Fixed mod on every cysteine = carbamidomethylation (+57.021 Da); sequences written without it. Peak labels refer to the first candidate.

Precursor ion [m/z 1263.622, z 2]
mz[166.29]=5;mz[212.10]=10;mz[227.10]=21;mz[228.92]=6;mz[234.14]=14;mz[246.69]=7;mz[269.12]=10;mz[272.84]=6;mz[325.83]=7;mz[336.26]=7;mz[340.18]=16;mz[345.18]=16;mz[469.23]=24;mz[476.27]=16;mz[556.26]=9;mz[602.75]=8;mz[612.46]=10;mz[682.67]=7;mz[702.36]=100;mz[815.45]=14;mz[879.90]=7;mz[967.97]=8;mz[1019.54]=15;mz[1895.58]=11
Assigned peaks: 234.14 -> y2 | 476.27 -> y4 | 702.36 -> y6 | 815.45 -> y7 | 1019.54 -> y9 | 345.18 -> y3-18 | 212.10 -> internal-PN | 227.10 -> internal-PE | 269.12 -> internal-PNG | 340.18 -> internal-LPE | 469.23 -> internal-PEIE | 556.26 -> internal-PEIES
Likeliest peptide: LPNGSGTFTQVYQNGFLPEIESK
Reliability: tentative
Measured neutral mass: 2525.229 Da

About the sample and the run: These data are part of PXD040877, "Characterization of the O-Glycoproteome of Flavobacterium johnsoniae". Source species: Flavobacterium johnsoniae UW101. Sample conditions: strain: UW101; material: soluble fraction; extract: SDS-PAGE gel bands, trypsin digest. The peptides result from digestion with trypsin. Instrument | Orbitrap Fusion Lumos.